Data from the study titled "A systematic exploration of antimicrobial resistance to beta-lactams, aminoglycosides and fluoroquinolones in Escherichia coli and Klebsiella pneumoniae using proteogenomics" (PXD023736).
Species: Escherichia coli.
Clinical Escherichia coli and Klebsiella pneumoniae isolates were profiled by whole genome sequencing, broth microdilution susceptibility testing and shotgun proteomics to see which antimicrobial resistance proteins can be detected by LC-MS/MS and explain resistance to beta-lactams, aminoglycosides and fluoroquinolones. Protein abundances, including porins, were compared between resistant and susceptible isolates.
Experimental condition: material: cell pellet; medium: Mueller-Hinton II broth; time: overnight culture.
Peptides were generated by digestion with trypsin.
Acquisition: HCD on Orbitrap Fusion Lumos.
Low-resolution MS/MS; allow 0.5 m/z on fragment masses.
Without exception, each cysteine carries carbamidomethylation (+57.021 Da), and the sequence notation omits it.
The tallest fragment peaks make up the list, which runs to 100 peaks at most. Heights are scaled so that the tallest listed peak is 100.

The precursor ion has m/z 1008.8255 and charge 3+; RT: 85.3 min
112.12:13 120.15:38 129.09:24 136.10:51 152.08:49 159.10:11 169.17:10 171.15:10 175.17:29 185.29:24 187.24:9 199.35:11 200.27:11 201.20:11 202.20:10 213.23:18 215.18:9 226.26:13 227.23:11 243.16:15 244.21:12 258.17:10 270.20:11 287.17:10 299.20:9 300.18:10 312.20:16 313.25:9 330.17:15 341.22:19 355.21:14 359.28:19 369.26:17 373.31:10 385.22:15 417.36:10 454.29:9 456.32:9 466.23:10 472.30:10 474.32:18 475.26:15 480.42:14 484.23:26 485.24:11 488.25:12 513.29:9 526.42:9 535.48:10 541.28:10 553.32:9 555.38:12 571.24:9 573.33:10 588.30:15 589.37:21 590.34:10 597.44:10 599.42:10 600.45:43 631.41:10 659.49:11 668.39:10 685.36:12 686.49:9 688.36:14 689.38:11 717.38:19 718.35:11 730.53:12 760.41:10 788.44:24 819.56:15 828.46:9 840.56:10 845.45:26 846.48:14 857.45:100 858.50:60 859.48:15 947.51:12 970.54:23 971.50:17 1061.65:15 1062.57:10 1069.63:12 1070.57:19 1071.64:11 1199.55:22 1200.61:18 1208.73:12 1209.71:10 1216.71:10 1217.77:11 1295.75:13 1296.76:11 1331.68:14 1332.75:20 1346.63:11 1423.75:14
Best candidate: (pyro)-QHPELEAGPQEFLAAGASFNQMVTALER (very high)
Modifications: cyclisation to pyroglutamate on the N-terminus
Calculated monoisotopic mass: 3023.4447 Da
Share of listed intensity explained: 35%
Backbone bonds with an ion: 20 of 27
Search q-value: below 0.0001
Protein: Sensor protein CpxA (cpxA, P0AE84)
Protein's organism: Escherichia coli
Observed mass: 3023.455 Da
Matched peaks:
175.17 → y1
417.36 → y3
488.25 → y4
589.37 → y5
688.36 → y6
819.56 → y7
947.51 → y8
474.32 → y8++
1061.65 → y9
1208.73 → y10
1295.75 → y11
1423.75 → y13
112.12 → b1
588.30 → b5
717.38 → b6
359.28 → b6++
788.44 → b7
845.45 → b8
1070.57 → b10
1199.55 → b11
600.45 → b11++
1346.63 → b12
730.53 → b13++
287.17 → y2-NH3
760.41 → a7
120.15 → imm F
590.34 → y5 isotope
718.35 → b6 isotope
846.48 → b8 isotope
1062.57 → y9 isotope
1071.64 → b10 isotope
1200.61 → b11 isotope
1209.71 → y10 isotope
1296.76 → y11 isotope